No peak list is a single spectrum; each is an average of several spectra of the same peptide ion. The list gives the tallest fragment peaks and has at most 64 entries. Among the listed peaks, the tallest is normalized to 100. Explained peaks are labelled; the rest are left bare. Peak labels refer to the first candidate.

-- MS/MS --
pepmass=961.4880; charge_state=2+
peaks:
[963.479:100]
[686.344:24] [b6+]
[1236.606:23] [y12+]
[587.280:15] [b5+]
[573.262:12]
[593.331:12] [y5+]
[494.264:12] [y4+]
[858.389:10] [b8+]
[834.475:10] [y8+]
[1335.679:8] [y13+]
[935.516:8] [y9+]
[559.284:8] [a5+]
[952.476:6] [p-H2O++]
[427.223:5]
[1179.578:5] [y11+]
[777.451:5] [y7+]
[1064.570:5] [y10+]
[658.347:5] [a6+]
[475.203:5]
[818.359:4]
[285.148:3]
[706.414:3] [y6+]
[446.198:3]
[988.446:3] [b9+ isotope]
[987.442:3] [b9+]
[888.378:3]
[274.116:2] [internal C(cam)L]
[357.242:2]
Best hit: IAEC(cam)LVGDETGAIVFTAR (0.99)
Modifications: carbamidomethylation on C4; Molecular formula: C83H136N22O28S; Calculated mass: 1920.9615 Da; Bonds covered: 10 of 17; Order not shown by the fragments: I1-L5, F15-R18

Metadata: The sample was prepared from Zea mays. The data were collected using CID fragmentation.